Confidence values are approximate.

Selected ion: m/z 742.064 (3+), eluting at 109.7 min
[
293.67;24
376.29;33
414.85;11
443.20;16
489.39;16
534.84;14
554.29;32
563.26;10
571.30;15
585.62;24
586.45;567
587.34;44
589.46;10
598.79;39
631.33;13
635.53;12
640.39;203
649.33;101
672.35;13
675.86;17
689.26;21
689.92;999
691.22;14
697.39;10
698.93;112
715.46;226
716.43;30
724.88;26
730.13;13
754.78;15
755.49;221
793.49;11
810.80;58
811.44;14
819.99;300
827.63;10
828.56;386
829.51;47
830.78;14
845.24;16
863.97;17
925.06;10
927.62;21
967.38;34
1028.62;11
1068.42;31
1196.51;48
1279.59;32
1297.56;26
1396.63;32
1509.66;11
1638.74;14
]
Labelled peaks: 376.29 (y1) | 489.39 (y2) | 586.45 (y3) | 293.67 (y3^2) | 715.46 (y4) | 828.56 (y5) | 927.62 (y6) | 1028.62 (y7) | 689.26 (b5) | 967.38 (b7) | 1068.42 (b8) | 1196.51 (b10) | 598.79 (b10^2) | 1297.56 (b11) | 649.33 (b11^2) | 1396.63 (b12) | 698.93 (b12^2) | 755.49 (b13^2) | 1638.74 (b14) | 819.99 (b14^2) | 554.29 (b9-H2O^2) | 1279.59 (b11-H2O) | 640.39 (b11-H2O^2) | 689.92 (b12-H2O^2) | 810.80 (b14-H2O^2) | 587.34 (y3 isotope) | 716.43 (y4 isotope) | 829.51 (y5 isotope)
Shortlist:
1) (+229.16)-SEGGEDYTGATVIEPLK(+229.16), 99%
Modifications: a TMT 6/10/11-plex tag on the N-terminus and a TMT 6/10/11-plex tag on K17
Elemental formula: C92[13C]8H160N20[15N]2O34
Calculated monoisotopic mass: 2223.1676 Da
Explained intensity: 92%
Cleavages seen: 10 of 16
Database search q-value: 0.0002
Protein match: DNA polymerase delta catalytic subunit (POLD1, P28340)
Observed mass: 2223.170 Da
Order taken from the database: S1-E5, D6-Y7, G9-A10

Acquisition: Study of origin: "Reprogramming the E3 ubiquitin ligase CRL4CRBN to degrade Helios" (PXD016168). Material from Homo sapiens was analysed. Digestion enzyme: trypsin. Spectra were recorded on Orbitrap Fusion Lumos using CID fragmentation. Low-resolution MS/MS; allow 0.5 m/z on fragment masses.